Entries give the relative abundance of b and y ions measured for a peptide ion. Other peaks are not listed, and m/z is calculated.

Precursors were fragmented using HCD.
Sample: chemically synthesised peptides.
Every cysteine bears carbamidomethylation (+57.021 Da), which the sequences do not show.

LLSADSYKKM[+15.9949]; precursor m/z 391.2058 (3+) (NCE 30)
945.435[150] [y(8)]
858.403[210] [y(7)]
787.365[579] [y(6)]
672.339[430] [y(5)]
585.307[220] [y(4)]
529.763[260] [y(9) 2+]
473.221[999] [y(8) 2+]
429.705[360] [y(7) 2+]
422.243[280] [y(3)]
394.186[410] [y(6) 2+]
336.673[310] [y(5) 2+]
294.148[350] [y(2)]
293.157[20] [y(4) 2+]
227.175[150] [b(2)]
166.053[200] [y(1)]

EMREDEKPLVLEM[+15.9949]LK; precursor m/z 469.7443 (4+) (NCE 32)
958.564[40] [y(8)]
918.399[170] [b(7)]
861.511[30] [y(7)]
790.304[250] [b(6)]
748.427[90] [y(6)]
661.261[140] [b(5)]
649.359[999] [y(5)]
614.306[100] [b(10) 2+]
564.771[210] [b(9) 2+]
546.234[30] [b(4)]
536.275[909] [y(4)]
508.229[90] [b(8) 2+]
459.703[30] [b(7) 2+]
417.191[20] [b(3)]
407.232[340] [y(3)]
325.183[190] [y(5) 2+]
260.197[220] [y(2)]
147.113[250] [y(1)]

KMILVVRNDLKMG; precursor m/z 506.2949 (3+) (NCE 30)
1182.703[77] [b(10)]
1144.651[38] [y(10)]
1069.619[38] [b(9)]
1031.567[77] [y(9)]
932.498[77] [y(8)]
694.891[692] [y(12) 2+]
655.902[346] [b(11) 2+]
629.371[999] [y(11) 2+]
591.855[538] [b(10) 2+]
572.829[423] [y(10) 2+]
535.313[500] [b(9) 2+]
516.287[154] [y(9) 2+]
486.311[77] [b(4)]
466.753[38] [y(8) 2+]
448.259[231] [y(4)]
373.227[231] [b(3)]
335.175[269] [y(3)]
260.143[192] [b(2)]
207.080[768] [y(2)]

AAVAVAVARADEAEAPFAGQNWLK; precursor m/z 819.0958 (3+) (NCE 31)
1395.723[440] [b(15)]
1324.686[280] [b(14)]
1260.637[40] [y(11)]
1195.643[130] [b(13)]
1131.595[180] [y(10)]
1124.606[150] [b(12)]
1107.569[140] [y(21) 2+]
1072.050[170] [y(20) 2+]
1060.557[999] [y(9)]
1022.516[330] [y(19) 2+]
995.563[100] [b(11)]
986.997[90] [y(18) 2+]
963.505[300] [y(8)]
948.484[40] [b(20) 2+]
937.463[80] [y(17) 2+]
884.455[30] [b(19) 2+]
816.436[430] [y(7)]
809.499[50] [b(9)]
745.399[360] [y(6)]
662.846[30] [b(14) 2+]
582.361[50] [b(7)]
566.301[60] [y(10) 2+]
562.807[70] [b(12) 2+]
560.319[120] [y(4)]
530.782[509] [y(9) 2+]
483.293[200] [b(6)]
482.256[30] [y(8) 2+]
446.276[70] [y(3)]
412.255[230] [b(5)]
313.187[619] [b(4)]
260.197[120] [y(2)]
242.150[589] [b(3)]
147.113[190] [y(1)]
143.081[90] [b(2)]

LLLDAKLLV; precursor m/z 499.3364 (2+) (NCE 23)
884.582[90] [y(8)]
880.587[120] [b(8)]
771.497[999] [y(7)]
767.503[130] [b(7)]
658.413[310] [y(6)]
654.419[180] [b(6)]
543.386[90] [y(5)]
526.324[20] [b(5)]
472.349[30] [y(4)]
455.286[30] [b(4)]
442.794[50] [y(8) 2+]
440.797[40] [b(8) 2+]
386.252[90] [y(7) 2+]
384.255[20] [b(7) 2+]
340.259[70] [b(3)]
231.170[40] [y(2)]
227.175[709] [b(2)]
118.086[90] [y(1)]

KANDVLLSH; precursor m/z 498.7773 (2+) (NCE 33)
868.452[180] [y(8)]
841.478[80] [b(8)]
797.415[120] [y(7)]
754.446[100] [b(7)]
683.372[50] [y(6)]
641.362[120] [b(6)]
568.345[90] [y(5)]
528.278[90] [b(5)]
469.277[120] [y(4)]
429.209[90] [b(4)]
356.193[180] [y(3)]
314.182[20] [b(3)]
243.109[549] [y(2)]
200.139[40] [b(2)]
156.077[999] [y(1)]

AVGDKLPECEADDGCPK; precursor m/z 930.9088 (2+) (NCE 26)
1617.652[40] [b(15)]
1400.600[90] [b(13)]
1390.561[140] [y(12)]
1285.573[70] [b(12)]
1277.477[999] [y(11)]
1170.546[10] [b(11)]
1099.509[20] [b(10)]
1051.382[70] [y(9)]
895.390[20] [y(16) 2+]
891.351[20] [y(8)]
845.856[200] [y(15) 2+]
817.345[20] [y(14) 2+]
810.436[40] [b(8)]
762.309[40] [y(7)]
759.832[150] [y(13) 2+]
695.784[20] [y(12) 2+]
681.393[10] [b(7)]
639.242[10] [y(11) 2+]
584.340[869] [b(6)]
576.245[120] [y(5)]
471.256[210] [b(5)]
461.218[210] [y(4)]
404.196[10] [y(3)]
343.161[90] [b(4)]
244.166[160] [y(2)]
171.113[20] [b(2)]

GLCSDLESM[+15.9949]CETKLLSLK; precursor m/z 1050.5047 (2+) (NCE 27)
1753.781[227] [b(15)]
1567.807[272] [y(13)]
1454.723[681] [y(12)]
1325.680[863] [y(11)]
1238.648[409] [y(10)]
1091.613[272] [y(9)]
1021.994[182] [y(17) 2+]
965.452[999] [y(16) 2+]
931.582[182] [y(8)]
885.437[636] [y(15) 2+]
862.361[182] [b(8)]
841.921[227] [y(14) 2+]
820.852[272] [b(14) 2+]
802.540[272] [y(7)]
784.407[409] [y(13) 2+]
775.329[227] [b(7)]
701.492[272] [y(6)]
646.286[500] [b(6)]
573.397[409] [y(5)]
533.202[409] [b(5)]
460.313[590] [y(4)]
347.229[954] [y(3)]
331.143[545] [b(3)]
260.197[500] [y(2)]
171.113[136] [b(2)]
147.113[500] [y(1)]

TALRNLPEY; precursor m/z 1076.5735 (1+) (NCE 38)
975.526[80] [y(8)]
904.489[80] [y(7)]
895.500[370] [b(8)]
791.405[150] [y(6)]
766.457[100] [b(7)]
669.404[310] [b(6)]
556.320[819] [b(5)]
442.277[999] [b(4)]
408.177[839] [y(3)]
311.124[70] [y(2)]
286.176[410] [b(3)]
173.092[719] [b(2)]

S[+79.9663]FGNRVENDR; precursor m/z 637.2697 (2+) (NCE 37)
632.300[250] [y(5)]
553.771[999] [y(9) 2+]
533.231[170] [y(4)]
480.236[140] [y(8) 2+]
451.726[40] [y(7) 2+]
404.189[180] [y(3)]
394.704[50] [y(6) 2+]
290.146[50] [y(2)]
175.119[779] [y(1)]

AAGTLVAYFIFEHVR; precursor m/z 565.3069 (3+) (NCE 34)
1280.679[120] [y(10)]
1181.610[539] [y(9)]
1110.573[420] [y(8)]
947.510[529] [y(7)]
800.441[480] [y(6)]
776.420[20] [y(13) 2+]
697.385[40] [y(11) 2+]
687.357[749] [y(5)]
640.843[150] [y(10) 2+]
591.309[200] [y(9) 2+]
555.790[170] [y(8) 2+]
540.289[310] [y(4)]
474.259[180] [y(7) 2+]
414.235[30] [b(5)]
411.246[370] [y(3)]
400.724[130] [y(6) 2+]
344.182[160] [y(5) 2+]
301.151[190] [b(4)]
274.187[180] [y(2)]
270.648[10] [y(4) 2+]
206.127[50] [y(3) 2+]
200.103[230] [b(3)]
175.119[270] [y(1)]
143.081[999] [b(2)]